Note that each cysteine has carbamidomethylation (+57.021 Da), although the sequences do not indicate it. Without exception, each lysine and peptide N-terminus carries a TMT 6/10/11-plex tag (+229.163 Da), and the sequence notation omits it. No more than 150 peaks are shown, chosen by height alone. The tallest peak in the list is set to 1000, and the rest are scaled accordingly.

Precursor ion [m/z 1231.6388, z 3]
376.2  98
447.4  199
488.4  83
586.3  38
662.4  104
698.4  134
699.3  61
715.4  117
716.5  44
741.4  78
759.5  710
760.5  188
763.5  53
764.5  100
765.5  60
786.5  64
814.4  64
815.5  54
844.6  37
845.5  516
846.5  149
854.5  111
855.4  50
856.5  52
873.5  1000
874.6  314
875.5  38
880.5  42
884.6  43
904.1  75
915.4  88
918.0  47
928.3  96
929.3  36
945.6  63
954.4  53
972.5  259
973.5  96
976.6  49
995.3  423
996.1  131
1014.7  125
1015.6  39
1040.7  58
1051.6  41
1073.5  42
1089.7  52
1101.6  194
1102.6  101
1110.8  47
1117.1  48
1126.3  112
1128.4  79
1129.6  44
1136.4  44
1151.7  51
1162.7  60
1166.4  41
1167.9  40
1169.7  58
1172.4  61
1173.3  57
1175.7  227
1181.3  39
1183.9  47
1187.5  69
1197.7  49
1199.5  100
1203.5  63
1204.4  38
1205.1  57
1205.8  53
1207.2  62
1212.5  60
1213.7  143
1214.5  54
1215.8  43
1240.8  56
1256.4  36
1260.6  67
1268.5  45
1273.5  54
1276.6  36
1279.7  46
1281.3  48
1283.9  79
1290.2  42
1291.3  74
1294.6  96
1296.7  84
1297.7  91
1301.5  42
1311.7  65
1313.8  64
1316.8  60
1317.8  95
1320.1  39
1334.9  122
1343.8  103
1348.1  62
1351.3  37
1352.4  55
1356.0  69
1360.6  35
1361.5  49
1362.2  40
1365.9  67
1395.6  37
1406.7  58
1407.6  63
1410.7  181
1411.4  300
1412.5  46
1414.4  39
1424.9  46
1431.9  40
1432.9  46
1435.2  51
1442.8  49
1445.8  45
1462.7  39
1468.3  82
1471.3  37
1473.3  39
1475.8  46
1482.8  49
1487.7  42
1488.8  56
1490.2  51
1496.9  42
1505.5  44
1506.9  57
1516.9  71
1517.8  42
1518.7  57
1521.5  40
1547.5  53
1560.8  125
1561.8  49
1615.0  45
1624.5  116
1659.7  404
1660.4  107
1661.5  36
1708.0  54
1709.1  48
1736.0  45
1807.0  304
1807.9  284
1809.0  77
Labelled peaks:
m/z 376.2: y1 +K
m/z 447.4: y2 +A
m/z 662.4: y4 +SQ
m/z 759.5: y5 +P
m/z 873.5: y6 +N
m/z 972.5: y7 +V
m/z 1101.6: y8 +E
m/z 1343.8: y10 +IE
m/z 1442.8: y11 +V
m/z 488.4: b2 +EE
m/z 698.4: b4 +PL
m/z 845.5: b5 +F
m/z 1089.7: b7 +PF
m/z 1316.8: b9 +NL
m/z 1560.8: b11 +DE
m/z 1708.0: b12 +F
m/z 854.5: b12^2
m/z 1807.0: b13 +V
m/z 1126.3: b17^2
m/z 1175.7: b18^2 +V
m/z 1296.7: b20^2 +IE
m/z 1410.7: b22^2 +EV
m/z 1659.7: b27^2
m/z 856.5: y6-17
m/z 1213.7: y9-17
m/z 995.3: b15-18^2
m/z 699.3: b4+i
m/z 760.5: y5+i
m/z 846.5: b5+i
m/z 874.6: y6+i
m/z 973.5: y7+i
m/z 1102.6: y8+i
m/z 1561.8: b11+i
m/z 1709.1: b12+i
m/z 1807.9: b13+i
Interpretation: EEPLFPFNLDEFVTVDEVIEEVNPSQAK, 99%
Mods: only the fixed ones
Elemental formula: C163[13C]8H260N34[15N]2O54
Monoisotopic mass: 3691.8915 Da
Error: +0.8 ppm
Explained intensity: 51%
Bonds covered: 17 of 27
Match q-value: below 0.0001
Taxon: Homo sapiens
Precursor neutral mass: 3691.895 Da

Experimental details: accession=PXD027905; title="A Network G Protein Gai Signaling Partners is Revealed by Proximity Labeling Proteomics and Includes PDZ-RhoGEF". organism=Homo sapiens. Proteolysis: trypsin. Tandem mass spectra were obtained on Orbitrap Fusion by means of CID fragmentation. Low-resolution MS/MS; allow 0.5 m/z on fragment masses.